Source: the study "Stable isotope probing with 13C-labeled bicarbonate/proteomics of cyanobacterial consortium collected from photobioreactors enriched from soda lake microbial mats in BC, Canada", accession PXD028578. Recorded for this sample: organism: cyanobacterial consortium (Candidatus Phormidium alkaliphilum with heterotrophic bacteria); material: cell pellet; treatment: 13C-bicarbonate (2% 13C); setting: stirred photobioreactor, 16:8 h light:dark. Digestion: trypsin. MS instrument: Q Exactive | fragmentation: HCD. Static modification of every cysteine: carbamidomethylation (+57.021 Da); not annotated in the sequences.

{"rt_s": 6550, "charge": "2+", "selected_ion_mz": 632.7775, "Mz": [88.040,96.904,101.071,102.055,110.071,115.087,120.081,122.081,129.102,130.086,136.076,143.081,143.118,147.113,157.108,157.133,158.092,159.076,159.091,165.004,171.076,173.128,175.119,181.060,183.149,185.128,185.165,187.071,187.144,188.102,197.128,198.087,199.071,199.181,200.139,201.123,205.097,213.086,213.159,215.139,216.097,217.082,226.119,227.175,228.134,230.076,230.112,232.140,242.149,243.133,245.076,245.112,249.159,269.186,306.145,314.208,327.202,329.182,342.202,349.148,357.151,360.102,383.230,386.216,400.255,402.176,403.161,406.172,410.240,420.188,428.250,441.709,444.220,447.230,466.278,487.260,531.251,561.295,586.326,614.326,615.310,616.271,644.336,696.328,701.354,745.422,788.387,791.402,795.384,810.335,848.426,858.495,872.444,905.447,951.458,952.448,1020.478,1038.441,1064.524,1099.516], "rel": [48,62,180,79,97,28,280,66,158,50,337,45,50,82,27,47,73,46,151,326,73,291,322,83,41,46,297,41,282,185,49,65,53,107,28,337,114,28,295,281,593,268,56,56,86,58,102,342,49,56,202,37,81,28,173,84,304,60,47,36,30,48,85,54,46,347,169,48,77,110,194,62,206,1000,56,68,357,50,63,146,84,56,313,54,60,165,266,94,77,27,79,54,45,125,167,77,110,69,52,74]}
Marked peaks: a1 at 88.040, imm. E at 102.055, imm. F at 120.081, y1-H2O at 157.108, y1-NH3 at 158.092, y1 at 175.119, a2 at 217.082, int(DGG) at 230.076, y2 at 232.140, b2 at 245.076, b3 at 360.102, y4 at 444.220, y5 at 531.251, y6 at 644.336, y7 at 791.402, y8 at 848.426, y9 at 905.447, y10 at 1020.478
Assignment: DEDGGFLSPDGR
Certainty: high, 99%
Modified residues: none
Theoretical neutral mass: 1263.5368 Da
Explained intensity: 23%
Bonds covered: 9 of 11
Measured neutral mass: 1263.540 Da
Termini: one end was not made by the enzyme